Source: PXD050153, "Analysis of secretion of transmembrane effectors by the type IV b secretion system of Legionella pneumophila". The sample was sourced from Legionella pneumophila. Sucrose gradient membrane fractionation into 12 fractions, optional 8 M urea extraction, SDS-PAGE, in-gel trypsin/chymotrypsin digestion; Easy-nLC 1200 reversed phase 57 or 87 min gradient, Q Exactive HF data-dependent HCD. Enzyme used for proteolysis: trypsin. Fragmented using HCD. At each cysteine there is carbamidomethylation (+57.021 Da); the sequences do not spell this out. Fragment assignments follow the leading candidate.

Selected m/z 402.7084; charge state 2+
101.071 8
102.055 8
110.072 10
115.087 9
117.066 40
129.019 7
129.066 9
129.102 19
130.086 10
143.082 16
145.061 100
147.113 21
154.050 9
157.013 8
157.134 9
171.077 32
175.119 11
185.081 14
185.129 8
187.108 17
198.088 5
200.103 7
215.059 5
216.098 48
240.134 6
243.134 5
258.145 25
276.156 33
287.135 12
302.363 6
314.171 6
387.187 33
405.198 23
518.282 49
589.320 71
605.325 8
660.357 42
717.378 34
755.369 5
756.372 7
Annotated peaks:
mz,ion
147.11,y1 +K
276.16,y2 +E
405.20,y3 +E
518.28,y4 +I
589.32,y5 +A
660.36,y6 +A
717.38,y7 +G
145.06,b2 +SG
216.10,b3 +A
287.14,b4 +A
129.10,y1-H2O
130.09,y1-NH3
258.15,y2-H2O
387.19,y3-H2O
198.09,b3-H2O
117.07,a2
101.07,internal GA-CO
115.09,internal AA-CO
129.07,internal GA
143.08,internal AA
157.13,internal AI-CO
185.13,internal AI
200.10,internal GAA
243.13,internal IE
314.17,internal AIE
102.06,imm E
Match: SGAAIEEK
Certainty: very high, 99%
Could also be: none close
Modifications: none | Chemical formula: C33H57N9O14 | Monoisotopic mass: 803.4025 Da | Precursor mass error: -0.3 ppm | Matched intensity: 82% | Cleavages seen: 7 of 7 | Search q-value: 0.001 | Protein match: UPF0422 protein lpg2959 (lpg2959, Q5ZRC3) | Position in protein: 79-86 | Species: Legionella pneumophila | Precursor neutral mass: 803.402 Da